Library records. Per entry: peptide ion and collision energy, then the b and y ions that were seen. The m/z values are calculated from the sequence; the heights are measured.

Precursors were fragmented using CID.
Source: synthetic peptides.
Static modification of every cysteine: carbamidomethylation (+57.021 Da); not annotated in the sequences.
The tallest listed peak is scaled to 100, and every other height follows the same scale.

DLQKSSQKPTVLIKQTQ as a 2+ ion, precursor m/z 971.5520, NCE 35
Mz:357.177 ab:6 ann:b3, Mz:376.183 ab:3 ann:y3,
Mz:458.248 ab:2 ann:b8^2, Mz:485.272 ab:3 ann:b4,
Mz:504.278 ab:29 ann:y4, Mz:514.311 ab:1 ann:y9^2,
Mz:557.299 ab:1 ann:b10^2, Mz:572.304 ab:7 ann:b5,
Mz:578.358 ab:1 ann:y10^2, Mz:617.362 ab:14 ann:y5,
Mz:642.388 ab:2 ann:y11^2, Mz:659.336 ab:3 ann:b6,
Mz:663.375 ab:2 ann:b12^2, Mz:719.917 ab:9 ann:b13^2,
Mz:729.420 ab:4 ann:y13^2, Mz:730.446 ab:20 ann:y6,
Mz:783.964 ab:22 ann:b14^2, Mz:787.394 ab:17 ann:b7,
Mz:793.467 ab:14 ann:y14^2, Mz:829.514 ab:7 ann:y7,
Mz:847.994 ab:55 ann:b15^2, Mz:857.497 ab:9 ann:y15^2,
Mz:898.517 ab:100 ann:b16^2, Mz:914.039 ab:38 ann:y16^2,
Mz:915.489 ab:45 ann:b8, Mz:930.562 ab:8 ann:y8,
Mz:1012.542 ab:2 ann:b9, Mz:1027.615 ab:46 ann:y9,
Mz:1113.590 ab:4 ann:b10, Mz:1155.710 ab:15 ann:y10,
Mz:1212.658 ab:33 ann:b11, Mz:1283.768 ab:2 ann:y11,
Mz:1325.742 ab:23 ann:b12, Mz:1370.800 ab:10 ann:y12,
Mz:1438.826 ab:45 ann:b13, Mz:1457.832 ab:19 ann:y13,
Mz:1566.921 ab:19 ann:b14, Mz:1585.927 ab:3 ann:y14,
Mz:1694.980 ab:1 ann:b15, Mz:1713.986 ab:1 ann:y15,
Mz:1796.028 ab:1 ann:b16

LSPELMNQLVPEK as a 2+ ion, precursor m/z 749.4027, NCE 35
Mz:276.155 ab:1 ann:y2, Mz:298.176 ab:1 ann:b3,
Mz:357.213 ab:1 ann:y6^2, Mz:373.208 ab:77 ann:y3,
Mz:414.235 ab:1 ann:y7^2, Mz:427.219 ab:1 ann:b4,
Mz:472.277 ab:19 ann:y4, Mz:536.297 ab:1 ann:y9^2,
Mz:540.303 ab:2 ann:b5, Mz:585.361 ab:3 ann:y5,
Mz:600.818 ab:1 ann:y10^2, Mz:649.345 ab:97 ann:y11^2,
Mz:671.343 ab:3 ann:b6, Mz:692.861 ab:2 ann:y12^2,
Mz:713.419 ab:2 ann:y6, Mz:785.386 ab:1 ann:b7,
Mz:827.462 ab:5 ann:y7, Mz:913.445 ab:2 ann:b8,
Mz:958.503 ab:7 ann:y8, Mz:1026.529 ab:16 ann:b9,
Mz:1071.587 ab:3 ann:y9, Mz:1125.597 ab:100 ann:b10,
Mz:1200.629 ab:1 ann:y10, Mz:1222.650 ab:1 ann:b11,
Mz:1297.682 ab:2 ann:y11, Mz:1351.693 ab:3 ann:b12,
Mz:1384.714 ab:1 ann:y12

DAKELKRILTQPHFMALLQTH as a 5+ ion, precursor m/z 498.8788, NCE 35
Mz:156.077 ab:19 ann:y1, Mz:158.087 ab:1 ann:b3^2,
Mz:187.071 ab:2 ann:b2, Mz:193.095 ab:4 ann:y3^2,
Mz:229.134 ab:1 ann:b6^3, Mz:249.637 ab:38 ann:y4^2,
Mz:257.124 ab:43 ann:y2, Mz:279.150 ab:2 ann:b5^2,
Mz:281.168 ab:1 ann:b7^3, Mz:306.179 ab:11 ann:y5^2,
Mz:315.166 ab:2 ann:b3, Mz:341.698 ab:1 ann:y6^2,
Mz:343.198 ab:5 ann:b6^2, Mz:356.557 ab:1 ann:b9^3,
Mz:366.524 ab:1 ann:y9^3, Mz:385.183 ab:100 ann:y3,
Mz:390.240 ab:1 ann:b10^3, Mz:407.218 ab:1 ann:y7^2,
Mz:432.926 ab:5 ann:b11^3, Mz:441.561 ab:2 ann:y11^3,
Mz:444.209 ab:7 ann:b4, Mz:465.277 ab:3 ann:b12^3,
Mz:510.963 ab:16 ann:b13^3, Mz:512.938 ab:43 ann:y13^3,
Mz:534.332 ab:8 ann:b9^2, Mz:549.282 ab:1 ann:y9^2,
Mz:550.633 ab:4 ann:y14^3, Mz:557.293 ab:2 ann:b5,
Mz:559.986 ab:40 ann:b14^3, Mz:597.808 ab:10 ann:y10^2,
Mz:611.351 ab:15 ann:y5, Mz:661.837 ab:2 ann:y11^2,
Mz:682.388 ab:10 ann:y6, Mz:683.059 ab:6 ann:y17^3,
Mz:685.388 ab:1 ann:b6, Mz:697.412 ab:1 ann:b12^2,
Mz:702.735 ab:33 ann:b18^3, Mz:712.361 ab:1 ann:y12^2,
Mz:726.073 ab:1 ann:y18^3, Mz:745.421 ab:5 ann:b19^3,
Mz:765.941 ab:3 ann:b13^2, Mz:779.103 ab:1 ann:b20^3,
Mz:813.429 ab:2 ann:y7, Mz:825.445 ab:1 ann:y14^2,
Mz:839.475 ab:2 ann:b14^2, Mz:841.489 ab:1 ann:b7,
Mz:940.514 ab:23 ann:b16^2, Mz:960.497 ab:1 ann:y8,
Mz:997.056 ab:5 ann:b17^2, Mz:1296.763 ab:1 ann:b11

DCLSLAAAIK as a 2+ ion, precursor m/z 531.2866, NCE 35
Mz:237.158 ab:1 ann:y5^2, Mz:260.197 ab:4 ann:y2,
Mz:276.065 ab:43 ann:b2, Mz:331.234 ab:9 ann:y3,
Mz:337.216 ab:1 ann:y7^2, Mz:389.149 ab:21 ann:b3,
Mz:393.758 ab:1 ann:y8^2, Mz:402.271 ab:16 ann:y4,
Mz:473.308 ab:29 ann:y5, Mz:476.181 ab:12 ann:b4,
Mz:586.392 ab:22 ann:y6, Mz:589.265 ab:4 ann:b5,
Mz:660.302 ab:8 ann:b6, Mz:673.424 ab:100 ann:y7,
Mz:731.339 ab:6 ann:b7, Mz:786.508 ab:89 ann:y8,
Mz:802.376 ab:7 ann:b8, Mz:915.460 ab:13 ann:b9,
Mz:946.539 ab:1 ann:y9

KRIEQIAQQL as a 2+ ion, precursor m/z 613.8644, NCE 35
Mz:260.160 ab:17 ann:y2, Mz:285.203 ab:4 ann:b2,
Mz:328.198 ab:7 ann:b5^2, Mz:384.740 ab:2 ann:b6^2,
Mz:388.219 ab:5 ann:y3, Mz:398.287 ab:3 ann:b3,
Mz:420.259 ab:3 ann:b7^2, Mz:459.256 ab:6 ann:y4,
Mz:484.288 ab:19 ann:b8^2, Mz:527.330 ab:18 ann:b4,
Mz:548.317 ab:100 ann:b9^2, Mz:549.817 ab:2 ann:y9^2,
Mz:572.340 ab:5 ann:y5, Mz:655.389 ab:16 ann:b5,
Mz:700.399 ab:6 ann:y6, Mz:768.473 ab:50 ann:b6,
Mz:829.441 ab:1 ann:y7, Mz:839.510 ab:45 ann:b7,
Mz:942.525 ab:2 ann:y8, Mz:967.568 ab:58 ann:b8,
Mz:1095.627 ab:1 ann:b9, Mz:1098.627 ab:3 ann:y9

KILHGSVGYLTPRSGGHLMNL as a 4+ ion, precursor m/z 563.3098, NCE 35
Mz:164.781 ab:1 ann:b4^3, Mz:178.139 ab:1 ann:b3^2,
Mz:183.788 ab:1 ann:b5^3, Mz:242.186 ab:1 ann:b2,
Mz:246.145 ab:22 ann:y2, Mz:264.829 ab:1 ann:b8^3,
Mz:275.179 ab:3 ann:b5^2, Mz:314.168 ab:2 ann:y5^2,
Mz:318.695 ab:6 ann:b6^2, Mz:319.184 ab:3 ann:b9^3,
Mz:355.270 ab:4 ann:b3, Mz:361.191 ab:2 ann:y10^3,
Mz:368.229 ab:24 ann:b7^2, Mz:371.189 ab:2 ann:y7^2,
Mz:377.185 ab:8 ann:y3, Mz:396.740 ab:8 ann:b8^2,
Mz:414.705 ab:3 ann:y8^2, Mz:432.568 ab:2 ann:y12^3,
Mz:478.272 ab:21 ann:b9^2, Mz:486.922 ab:3 ann:y13^3,
Mz:490.269 ab:9 ann:y4, Mz:492.329 ab:13 ann:b4,
Mz:503.956 ab:5 ann:b14^3, Mz:534.814 ab:9 ann:b10^2,
Mz:538.952 ab:8 ann:y15^3, Mz:541.282 ab:26 ann:y10^2,
Mz:549.351 ab:16 ann:b5, Mz:585.338 ab:7 ann:b11^2,
Mz:587.657 ab:66 ann:b17^3, Mz:591.806 ab:17 ann:y11^2,
Mz:625.351 ab:81 ann:b18^3, Mz:627.328 ab:2 ann:y5,
Mz:632.656 ab:16 ann:y18^3, Mz:636.383 ab:9 ann:b6,
Mz:648.348 ab:41 ann:y12^2, Mz:669.031 ab:39 ann:b19^3,
Mz:670.351 ab:34 ann:y19^3, Mz:684.350 ab:5 ann:y6,
Mz:711.914 ab:3 ann:b13^2, Mz:729.880 ab:20 ann:y13^2,
Mz:735.451 ab:13 ann:b7, Mz:741.371 ab:2 ann:y7,
Mz:755.430 ab:4 ann:b14^2, Mz:758.390 ab:100 ann:y14^2,
Mz:792.473 ab:4 ann:b8, Mz:807.925 ab:20 ann:y15^2,
Mz:812.452 ab:11 ann:b16^2, Mz:828.403 ab:2 ann:y8,
Mz:851.441 ab:6 ann:y16^2, Mz:879.951 ab:8 ann:y17^2,
Mz:880.981 ab:25 ann:b17^2, Mz:937.523 ab:3 ann:b18^2,
Mz:948.481 ab:1 ann:y18^2, Mz:955.536 ab:2 ann:b9,
Mz:984.504 ab:1 ann:y9, Mz:1005.023 ab:1 ann:y19^2,
Mz:1060.065 ab:1 ann:b20^2, Mz:1061.565 ab:1 ann:y20^2,
Mz:1068.620 ab:1 ann:b10, Mz:1081.557 ab:3 ann:y10,
Mz:1169.668 ab:1 ann:b11, Mz:1182.605 ab:1 ann:y11,
Mz:1295.689 ab:1 ann:y12

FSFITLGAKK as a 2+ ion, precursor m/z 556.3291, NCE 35
Mz:235.108 ab:16 ann:b2, Mz:275.208 ab:4 ann:y2,
Mz:309.203 ab:1 ann:y6^2, Mz:346.245 ab:4 ann:y3,
Mz:365.745 ab:2 ann:y7^2, Mz:382.176 ab:18 ann:b3,
Mz:403.266 ab:27 ann:y4, Mz:439.279 ab:97 ann:y8^2,
Mz:482.795 ab:59 ann:y9^2, Mz:483.276 ab:59 ann:b9^2,
Mz:495.260 ab:7 ann:b4, Mz:516.350 ab:25 ann:y5,
Mz:596.308 ab:4 ann:b5, Mz:617.398 ab:100 ann:y6,
Mz:709.392 ab:4 ann:b6, Mz:730.482 ab:65 ann:y7,
Mz:766.413 ab:2 ann:b7, Mz:837.451 ab:6 ann:b8,
Mz:877.551 ab:71 ann:y8, Mz:964.583 ab:17 ann:y9,
Mz:965.545 ab:13 ann:b9

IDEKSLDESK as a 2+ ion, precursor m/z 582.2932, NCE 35
Mz:229.118 ab:1 ann:b2, Mz:234.145 ab:1 ann:y2,
Mz:287.148 ab:1 ann:b5^2, Mz:296.153 ab:1 ann:y5^2,
Mz:358.161 ab:1 ann:b3, Mz:363.187 ab:1 ann:y3,
Mz:401.203 ab:1 ann:b7^2, Mz:403.716 ab:1 ann:y7^2,
Mz:465.724 ab:1 ann:b8^2, Mz:468.238 ab:5 ann:y8^2,
Mz:478.214 ab:1 ann:y4, Mz:486.256 ab:2 ann:b4,
Mz:509.240 ab:3 ann:b9^2, Mz:525.751 ab:5 ann:y9^2,
Mz:573.288 ab:100 ann:b5, Mz:591.298 ab:1 ann:y5,
Mz:678.330 ab:2 ann:y6, Mz:686.372 ab:1 ann:b6,
Mz:801.399 ab:2 ann:b7, Mz:806.425 ab:2 ann:y7,
Mz:930.441 ab:2 ann:b8, Mz:935.468 ab:2 ann:y8,
Mz:1017.474 ab:3 ann:b9, Mz:1050.495 ab:1 ann:y9

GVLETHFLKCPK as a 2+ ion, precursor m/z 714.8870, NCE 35
Mz:244.166 ab:26 ann:y2, Mz:270.181 ab:6 ann:b3,
Mz:396.725 ab:1 ann:y6^2, Mz:399.224 ab:5 ann:b4,
Mz:404.196 ab:46 ann:y3, Mz:449.245 ab:4 ann:b8^2,
Mz:465.255 ab:13 ann:y7^2, Mz:500.271 ab:9 ann:b5,
Mz:513.293 ab:2 ann:b9^2, Mz:515.779 ab:36 ann:y8^2,
Mz:532.291 ab:20 ann:y4, Mz:580.300 ab:16 ann:y9^2,
Mz:593.308 ab:19 ann:b10^2, Mz:636.842 ab:100 ann:y10^2,
Mz:637.330 ab:100 ann:b6, Mz:641.834 ab:14 ann:b11^2,
Mz:645.375 ab:33 ann:y5, Mz:686.376 ab:64 ann:y11^2,
Mz:784.399 ab:34 ann:b7, Mz:792.444 ab:57 ann:y6,
Mz:897.483 ab:47 ann:b8, Mz:929.503 ab:48 ann:y7,
Mz:1025.578 ab:30 ann:b9, Mz:1030.550 ab:38 ann:y8,
Mz:1159.593 ab:18 ann:y9, Mz:1185.609 ab:16 ann:b10,
Mz:1272.677 ab:8 ann:y10, Mz:1282.661 ab:3 ann:b11

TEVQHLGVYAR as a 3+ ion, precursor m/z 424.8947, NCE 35
Mz:175.119 ab:1 ann:y1, Mz:205.113 ab:1 ann:y3^2,
Mz:231.098 ab:12 ann:b2, Mz:246.156 ab:1 ann:y2,
Mz:254.648 ab:1 ann:y4^2, Mz:283.158 ab:1 ann:y5^2,
Mz:298.145 ab:1 ann:b5^2, Mz:330.166 ab:1 ann:b3,
Mz:339.700 ab:2 ann:y6^2, Mz:354.687 ab:2 ann:b6^2,
Mz:383.198 ab:1 ann:b7^2, Mz:408.230 ab:7 ann:y7^2,
Mz:409.219 ab:5 ann:y3, Mz:432.732 ab:1 ann:b8^2,
Mz:458.225 ab:1 ann:b4, Mz:472.259 ab:6 ann:y8^2,
Mz:508.288 ab:1 ann:y4, Mz:514.264 ab:1 ann:b9^2,
Mz:521.793 ab:100 ann:y9^2, Mz:549.783 ab:1 ann:b10^2,
Mz:565.309 ab:6 ann:y5, Mz:586.315 ab:9 ann:y10^2,
Mz:595.283 ab:2 ann:b5, Mz:678.393 ab:2 ann:y6,
Mz:708.367 ab:1 ann:b6, Mz:765.389 ab:1 ann:b7,
Mz:815.452 ab:2 ann:y7, Mz:864.457 ab:1 ann:b8,
Mz:943.511 ab:1 ann:y8

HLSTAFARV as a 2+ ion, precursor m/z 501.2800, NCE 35
Mz:251.150 ab:52 ann:b2, Mz:255.637 ab:1 ann:b5^2,
Mz:274.187 ab:1 ann:y2, Mz:282.169 ab:1 ann:y5^2,
Mz:329.171 ab:1 ann:b6^2, Mz:338.182 ab:3 ann:b3,
Mz:345.224 ab:1 ann:y3, Mz:364.690 ab:1 ann:b7^2,
Mz:432.751 ab:1 ann:y8^2, Mz:439.230 ab:1 ann:b4,
Mz:442.741 ab:10 ann:b8^2, Mz:492.293 ab:64 ann:y4,
Mz:510.267 ab:1 ann:b5, Mz:563.330 ab:4 ann:y5,
Mz:657.336 ab:1 ann:b6, Mz:664.378 ab:11 ann:y6,
Mz:728.373 ab:1 ann:b7, Mz:751.410 ab:100 ann:y7,
Mz:864.494 ab:16 ann:y8, Mz:884.474 ab:1 ann:b8

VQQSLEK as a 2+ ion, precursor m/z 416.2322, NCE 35
Mz:147.113 ab:5 ann:y1, Mz:228.134 ab:31 ann:b2,
Mz:276.155 ab:2 ann:y2, Mz:356.193 ab:4 ann:b3,
Mz:366.698 ab:14 ann:y6^2, Mz:389.239 ab:5 ann:y3,
Mz:443.225 ab:1 ann:b4, Mz:476.271 ab:12 ann:y4,
Mz:556.309 ab:2 ann:b5, Mz:604.330 ab:100 ann:y5,
Mz:685.352 ab:3 ann:b6, Mz:732.389 ab:10 ann:y6

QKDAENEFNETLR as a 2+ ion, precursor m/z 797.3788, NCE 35
Mz:257.161 ab:1 ann:b2, Mz:288.203 ab:3 ann:y2,
Mz:372.188 ab:4 ann:b3, Mz:389.251 ab:15 ann:y3,
Mz:390.206 ab:3 ann:y6^2, Mz:408.180 ab:2 ann:b7^2,
Mz:443.225 ab:1 ann:b4, Mz:481.714 ab:1 ann:b8^2,
Mz:518.293 ab:11 ann:y4, Mz:572.267 ab:3 ann:b5,
Mz:576.270 ab:1 ann:y9^2, Mz:632.336 ab:25 ann:y5,
Mz:669.302 ab:7 ann:y11^2, Mz:686.310 ab:1 ann:b6,
Mz:733.350 ab:16 ann:y12^2, Mz:779.405 ab:100 ann:y6,
Mz:815.353 ab:2 ann:b7, Mz:908.447 ab:17 ann:y7,
Mz:962.421 ab:4 ann:b8, Mz:1022.490 ab:48 ann:y8,
Mz:1076.464 ab:1 ann:b9, Mz:1151.533 ab:17 ann:y9,
Mz:1205.507 ab:7 ann:b10, Mz:1222.570 ab:20 ann:y10,
Mz:1306.555 ab:1 ann:b11, Mz:1337.597 ab:32 ann:y11,
Mz:1419.639 ab:5 ann:b12